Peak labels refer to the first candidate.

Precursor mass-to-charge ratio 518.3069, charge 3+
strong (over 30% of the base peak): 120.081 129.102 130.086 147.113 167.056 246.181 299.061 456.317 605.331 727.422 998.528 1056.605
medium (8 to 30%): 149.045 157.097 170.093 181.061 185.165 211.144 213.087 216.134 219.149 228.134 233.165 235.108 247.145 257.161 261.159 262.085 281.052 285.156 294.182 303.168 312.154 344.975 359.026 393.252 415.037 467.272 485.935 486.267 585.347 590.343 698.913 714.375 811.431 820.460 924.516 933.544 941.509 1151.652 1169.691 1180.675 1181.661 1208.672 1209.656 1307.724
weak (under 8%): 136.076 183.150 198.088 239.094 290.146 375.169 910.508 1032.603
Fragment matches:
- 147.113: y1 +K
- 246.181: y2 +V
- 456.317: y4 +PI
- 1056.605: y9
- 1169.691: y10 +I
- 585.347: y10^2
- 698.913: y13^2 +GGL
- 727.422: y14^2 +G
- 157.097: b2 +VG
- 1307.724: b13
- 130.086: y1-17
- 129.102: a2
- 228.134: int GGL
- 285.156: int GGGL
- 486.267: int SELR
Best match: VGGGLISELRDPIVK, probability 99%
Modified residues: none
Elemental formula: C69H121N19O21
Precursor error: +0.3 ppm
Cleavages seen: 7 of 14
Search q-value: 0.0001
Residues the ladder does not order: G3-L5, S7-D11, P12-I13

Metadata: Enzyme used for proteolysis: trypsin. The peptides were measured on Q Exactive.